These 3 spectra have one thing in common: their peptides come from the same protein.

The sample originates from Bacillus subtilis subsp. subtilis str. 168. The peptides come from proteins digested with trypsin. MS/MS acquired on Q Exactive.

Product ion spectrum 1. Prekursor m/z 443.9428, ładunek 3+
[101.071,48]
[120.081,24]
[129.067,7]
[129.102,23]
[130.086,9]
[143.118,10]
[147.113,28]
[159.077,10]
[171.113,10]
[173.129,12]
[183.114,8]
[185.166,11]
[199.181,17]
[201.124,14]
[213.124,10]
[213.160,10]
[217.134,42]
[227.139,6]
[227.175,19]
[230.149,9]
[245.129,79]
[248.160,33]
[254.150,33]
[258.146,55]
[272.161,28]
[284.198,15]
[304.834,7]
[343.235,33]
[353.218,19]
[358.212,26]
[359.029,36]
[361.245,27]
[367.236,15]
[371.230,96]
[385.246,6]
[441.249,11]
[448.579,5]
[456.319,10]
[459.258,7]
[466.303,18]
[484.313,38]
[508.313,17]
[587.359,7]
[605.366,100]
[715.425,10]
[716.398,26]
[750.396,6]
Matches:
1. ISAVLLQPFLTK (0.99)
Ions assigned: 101.071 (immonium Q), 120.081 (immonium F), 129.102 (y1-H2O), 130.086 (y1-NH3), 143.118 (AV-CO internal), 147.113 (y1), 159.077 (SA internal), 171.113 (AV internal), 173.129 (a2), 183.114 (b2-H2O), 185.166 (VL-CO internal), 199.181 (LL-CO internal), 201.124 (b2), 213.160 (VL internal), 217.134 (PF-CO internal), 227.175 (LL internal), 230.149 (y2-H2O), 245.129 (PF internal), 248.160 (y2), 254.150 (b3-H2O), 258.146 (SAV internal), 272.161 (b3), 284.198 (AVL internal), 343.235 (y3-H2O), 353.218 (b4-H2O), 358.212 (y6-H2O(2+)), 361.245 (y3), 371.230 (b4), 456.319 (a5), 459.258 (PFLT internal), 466.303 (b5-H2O), 484.313 (b5), 508.313 (y4), 587.359 (y5-H2O), 605.366 (y5), 716.398 (y6-NH3)

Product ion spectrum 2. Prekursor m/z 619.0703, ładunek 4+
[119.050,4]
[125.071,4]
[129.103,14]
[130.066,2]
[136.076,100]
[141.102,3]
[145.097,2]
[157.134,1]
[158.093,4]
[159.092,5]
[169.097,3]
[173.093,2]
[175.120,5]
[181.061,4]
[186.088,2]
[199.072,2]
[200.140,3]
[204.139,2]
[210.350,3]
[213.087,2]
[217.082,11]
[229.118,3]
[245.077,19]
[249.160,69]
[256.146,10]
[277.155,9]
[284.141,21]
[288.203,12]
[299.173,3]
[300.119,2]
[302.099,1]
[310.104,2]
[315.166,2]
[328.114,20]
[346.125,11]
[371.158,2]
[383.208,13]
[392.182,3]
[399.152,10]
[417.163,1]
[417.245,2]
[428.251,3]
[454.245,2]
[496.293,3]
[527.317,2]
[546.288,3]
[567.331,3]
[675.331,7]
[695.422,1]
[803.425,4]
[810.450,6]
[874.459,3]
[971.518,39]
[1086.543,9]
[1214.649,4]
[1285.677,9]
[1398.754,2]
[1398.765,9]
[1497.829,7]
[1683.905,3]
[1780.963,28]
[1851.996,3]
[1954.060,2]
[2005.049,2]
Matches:
1. YIDETAPWVLAKDPAKEEELR (0.99)
Ions assigned: 136.076 (immonium Y), 141.102 (AP-CO internal), 145.097 (TA-CO internal), 158.093 (y1-NH3), 159.092 (immonium W), 169.097 (AP internal), 173.093 (TA internal), 175.120 (y1), 200.140 (AK internal), 213.087 (DP internal), 217.082 (DE-CO internal), 229.118 (ID internal), 245.077 (DE internal), 249.160 (a2), 256.146 (PW-CO internal), 277.155 (b2), 284.141 (PW internal), 288.203 (y2), 315.166 (AKD internal), 328.114 (DET-H2O internal), 346.125 (DET internal), 383.208 (PWV internal), 392.182 (b3), 417.163 (DETA internal), 417.245 (y3), 428.251 (LAKD internal), 454.245 (APWV internal), 496.293 (PWVL internal), 546.288 (y4), 567.331 (PWVLA internal), 675.331 (y5), 695.422 (PWVLAK internal), 803.425 (y6), 874.459 (y7), 971.518 (y8), 1086.543 (y9), 1214.649 (y10), 1285.677 (y11), 1398.754 (y12), 1497.829 (y13), 1683.905 (y14), 1780.963 (y15), 1851.996 (y16)

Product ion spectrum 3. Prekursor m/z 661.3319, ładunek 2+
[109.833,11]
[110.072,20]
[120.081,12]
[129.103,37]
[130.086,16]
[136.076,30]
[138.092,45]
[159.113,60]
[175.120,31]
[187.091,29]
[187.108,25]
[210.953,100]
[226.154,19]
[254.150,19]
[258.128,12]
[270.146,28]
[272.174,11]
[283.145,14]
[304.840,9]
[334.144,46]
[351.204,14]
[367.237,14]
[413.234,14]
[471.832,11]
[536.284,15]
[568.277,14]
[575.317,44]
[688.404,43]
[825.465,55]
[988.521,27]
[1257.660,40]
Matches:
1. SVM(ox)YHLAESLR (0.99)
Ions assigned: 110.072 (immonium H), 136.076 (immonium Y), 159.113 (a2), 175.120 (y1), 187.108 (b2), 270.146 (b3-CH4SO), 334.144 (b3), 413.234 (y7(2+)), 575.317 (y5), 688.404 (y6), 825.465 (y7), 988.521 (y8)

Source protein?
Methionine--tRNA ligase (metG, P37465).

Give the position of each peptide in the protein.
YIDETAPWVLAKDPAKEEELR (437-457), SVMYHLAESLR (458-468), ISAVLLQPFLTK (469-480).

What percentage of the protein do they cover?
7% (44 of 664 residues).